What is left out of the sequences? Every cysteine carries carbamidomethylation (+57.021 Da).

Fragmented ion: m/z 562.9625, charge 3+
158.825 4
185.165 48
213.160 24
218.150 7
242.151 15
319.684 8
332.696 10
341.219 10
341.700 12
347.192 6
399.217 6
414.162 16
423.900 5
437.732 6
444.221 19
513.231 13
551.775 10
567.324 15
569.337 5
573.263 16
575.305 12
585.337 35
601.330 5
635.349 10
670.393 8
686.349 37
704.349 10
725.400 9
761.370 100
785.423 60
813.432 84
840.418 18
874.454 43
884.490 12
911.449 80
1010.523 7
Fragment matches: 218.150 = y2; 332.696 = b6-H2O^2; 341.700 = b6^2; 347.192 = y3; 437.732 = y8^2; 551.775 = y10^2; 567.324 = b5-H2O; 575.305 = y5; 585.337 = b5; 704.349 = y6; 761.370 = y7; 813.432 = b7; 874.454 = y8
Top candidate: VRDLTPMIGQ[Deamidated]DIEAK - 0.98
Chemical formula: C72H123N19O25S | Precursor error: -0.1 ppm | Matched intensity: 45% | Backbone bonds with an ion: 8 of 14 | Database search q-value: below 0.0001 | Source protein: 30S ribosomal protein S1 (rpsA, A0A0D8FSJ1) | Position in protein: 165-179 | Protein's organism: Ferrimicrobium acidiphilum | Neutral mass: 1685.866 Da

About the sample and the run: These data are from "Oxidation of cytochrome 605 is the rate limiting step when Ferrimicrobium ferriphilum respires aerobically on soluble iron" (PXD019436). The analysed material came from Ferrimicrobium acidiphilum DSM 19497. Conditions of this sample: strain: DSM 19497; material: cells. Peptides were generated by digestion with trypsin. Mass spectrometer Orbitrap Fusion, fragmentation HCD.